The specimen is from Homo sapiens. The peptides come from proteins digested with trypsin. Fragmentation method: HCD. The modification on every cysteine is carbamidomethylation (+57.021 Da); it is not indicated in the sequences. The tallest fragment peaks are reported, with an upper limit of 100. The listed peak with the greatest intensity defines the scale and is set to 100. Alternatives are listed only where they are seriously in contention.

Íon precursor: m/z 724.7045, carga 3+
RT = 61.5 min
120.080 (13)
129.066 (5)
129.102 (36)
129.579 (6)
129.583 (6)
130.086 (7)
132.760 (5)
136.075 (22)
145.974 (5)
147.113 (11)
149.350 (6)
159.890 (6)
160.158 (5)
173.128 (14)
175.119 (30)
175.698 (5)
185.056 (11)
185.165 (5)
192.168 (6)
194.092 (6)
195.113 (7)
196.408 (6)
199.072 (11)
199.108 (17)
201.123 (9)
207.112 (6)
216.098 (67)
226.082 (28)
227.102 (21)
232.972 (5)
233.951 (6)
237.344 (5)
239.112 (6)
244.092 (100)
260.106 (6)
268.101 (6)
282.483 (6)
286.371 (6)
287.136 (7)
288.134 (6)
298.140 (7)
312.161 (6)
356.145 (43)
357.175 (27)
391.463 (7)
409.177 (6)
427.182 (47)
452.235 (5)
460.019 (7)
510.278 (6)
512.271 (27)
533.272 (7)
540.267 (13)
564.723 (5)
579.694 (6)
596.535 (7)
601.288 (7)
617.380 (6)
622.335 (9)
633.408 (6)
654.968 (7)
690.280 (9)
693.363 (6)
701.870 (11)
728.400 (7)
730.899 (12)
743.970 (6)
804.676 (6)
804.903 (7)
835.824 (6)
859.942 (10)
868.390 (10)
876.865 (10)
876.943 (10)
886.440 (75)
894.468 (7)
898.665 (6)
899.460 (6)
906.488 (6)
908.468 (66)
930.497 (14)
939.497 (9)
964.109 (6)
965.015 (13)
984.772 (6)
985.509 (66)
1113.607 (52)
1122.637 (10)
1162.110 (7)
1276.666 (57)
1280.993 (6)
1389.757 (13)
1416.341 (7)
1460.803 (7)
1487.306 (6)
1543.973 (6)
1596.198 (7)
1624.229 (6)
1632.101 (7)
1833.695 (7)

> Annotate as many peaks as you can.
175.119,y1
622.335,y5
886.440,y7
985.509,y8
1113.607,y9
1276.666,y10
1389.757,y11
1460.803,y12
730.899,y12 2+
859.942,y14 2+
908.468,y15 2+
965.015,y16 2+
244.092,b2
357.175,b3
899.460,y15-H2O 2+
226.082,b2-H2O
216.098,a2
199.108,int. PE-CO
227.102,int. PE
356.145,int. PEE
427.182,int. PEEA
540.267,int. PEEAL
120.080,F immonium
136.075,Y immonium

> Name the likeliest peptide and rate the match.
NEIPEEALYKVYTFNSVR - near certain, 99%

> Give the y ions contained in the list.
y1, y5, y7, y8, y9, y10, y11, y12, y14, y15 and y16.